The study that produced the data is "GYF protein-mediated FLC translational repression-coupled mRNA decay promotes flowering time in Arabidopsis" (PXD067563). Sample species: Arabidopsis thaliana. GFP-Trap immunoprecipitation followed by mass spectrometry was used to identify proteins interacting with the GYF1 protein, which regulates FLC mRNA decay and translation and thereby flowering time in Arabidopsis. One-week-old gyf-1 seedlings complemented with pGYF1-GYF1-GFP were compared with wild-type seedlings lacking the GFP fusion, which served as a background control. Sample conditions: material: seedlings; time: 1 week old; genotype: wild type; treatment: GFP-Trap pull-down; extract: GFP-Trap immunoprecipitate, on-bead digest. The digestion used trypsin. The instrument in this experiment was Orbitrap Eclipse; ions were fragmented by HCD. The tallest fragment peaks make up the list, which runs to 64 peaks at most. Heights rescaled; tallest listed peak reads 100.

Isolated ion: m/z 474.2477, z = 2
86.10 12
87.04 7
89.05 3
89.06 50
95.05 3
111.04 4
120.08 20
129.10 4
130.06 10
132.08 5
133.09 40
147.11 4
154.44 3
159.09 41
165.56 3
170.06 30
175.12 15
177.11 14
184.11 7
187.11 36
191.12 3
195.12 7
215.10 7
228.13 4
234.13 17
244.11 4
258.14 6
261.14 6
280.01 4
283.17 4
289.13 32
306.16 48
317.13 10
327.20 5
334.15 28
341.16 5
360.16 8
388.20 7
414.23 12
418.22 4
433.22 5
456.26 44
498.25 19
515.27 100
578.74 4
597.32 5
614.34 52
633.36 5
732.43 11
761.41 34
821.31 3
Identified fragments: 120.08 [imm(F)], 159.09 [imm(W)], 175.12 [y1], 244.11 [int. GW], 258.14 [y4^2], 306.16 [a2], 334.15 [b2], 341.16 [int. PGW], 418.22 [y3], 433.22 [b3], 498.25 [y4-NH3], 515.27 [y4], 597.32 [y5-NH3], 614.34 [y5], 761.41 [y6]
Sequence: WFVPGWR
Assignment confidence: high, 99%
Mods: none; Elemental formula: C49H62N12O8; Bond coverage: 5 of 6; Precursor neutral mass: 946.481 Da; Order taken from the database: G5-W6